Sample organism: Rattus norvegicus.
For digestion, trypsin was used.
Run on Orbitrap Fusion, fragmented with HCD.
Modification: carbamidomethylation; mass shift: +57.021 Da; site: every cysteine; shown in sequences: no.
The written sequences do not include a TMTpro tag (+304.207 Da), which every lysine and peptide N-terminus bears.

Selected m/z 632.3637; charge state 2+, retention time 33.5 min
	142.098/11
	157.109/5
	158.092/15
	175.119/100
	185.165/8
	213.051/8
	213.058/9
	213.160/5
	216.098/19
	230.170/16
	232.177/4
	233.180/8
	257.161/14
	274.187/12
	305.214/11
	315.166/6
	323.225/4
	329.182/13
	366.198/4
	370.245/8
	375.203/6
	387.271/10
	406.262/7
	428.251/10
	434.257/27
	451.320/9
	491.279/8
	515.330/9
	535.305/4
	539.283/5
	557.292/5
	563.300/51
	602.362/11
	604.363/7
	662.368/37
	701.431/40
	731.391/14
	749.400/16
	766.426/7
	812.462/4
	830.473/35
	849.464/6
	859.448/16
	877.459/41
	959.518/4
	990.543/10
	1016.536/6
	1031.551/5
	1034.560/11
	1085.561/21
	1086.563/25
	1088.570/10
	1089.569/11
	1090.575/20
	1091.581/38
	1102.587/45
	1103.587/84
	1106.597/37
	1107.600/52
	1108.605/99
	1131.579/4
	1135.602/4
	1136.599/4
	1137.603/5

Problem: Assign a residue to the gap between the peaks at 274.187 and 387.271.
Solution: The match is leucine or isoleucine (L/I): gap 113.084, residue mass 113.084.

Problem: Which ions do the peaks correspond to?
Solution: y1 at 175.119 | y2 at 274.187 | y3 at 387.271 | y4 at 515.330 | y5 at 602.362 | y6 at 701.431 | y7 at 830.473 | b1 at 434.257 | b2 at 563.300 | b3 at 662.368 | b4 at 749.400 | b5 at 877.459 | b6 at 990.543 | y1-H2O at 157.109 | y1-NH3 at 158.092 | y2-NH3 at 257.161 | y3-NH3 at 370.245 | y7-H2O at 812.462 | b4-H2O at 731.391 | b5-H2O at 859.448 | a1 at 406.262 | a2 at 535.305 | a5 at 849.464 | int(LV-CO) at 185.165 | int(LV) at 213.160 | int(SQ) at 216.098 | int(VSQ) at 315.166 | int(SQL) at 329.182 | int(VSQL) at 428.251 | tag ion at 305.214

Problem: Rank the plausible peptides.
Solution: {"EEVSQLVR": 0.99}

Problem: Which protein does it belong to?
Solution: Tripartite motif-containing protein 46 (Trim46, A0A0G2JXN2), residues 311 to 318.

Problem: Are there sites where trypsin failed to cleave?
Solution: No missed cleavages.

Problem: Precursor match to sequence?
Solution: By calculation the m/z is 632.3650, which means an error of -2.1 ppm.